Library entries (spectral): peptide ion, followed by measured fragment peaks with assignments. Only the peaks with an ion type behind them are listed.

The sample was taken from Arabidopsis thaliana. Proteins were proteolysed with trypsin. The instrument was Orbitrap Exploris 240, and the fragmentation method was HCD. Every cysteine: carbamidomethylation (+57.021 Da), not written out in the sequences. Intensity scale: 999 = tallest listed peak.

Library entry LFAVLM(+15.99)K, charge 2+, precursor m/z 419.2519
120.081 999 F immonium
129.102 194 y1-H2O
130.087 93 y1-NH3
147.113 141 y1
233.165 460 a2
261.160 114 b2
294.150 110 y2
343.233 54 y3-CH4SO
407.232 90 y3
513.340 154 y5-CH4SO
577.347 170 y5
660.407 79 y6-CH4SO
724.411 104 y6
How sure: high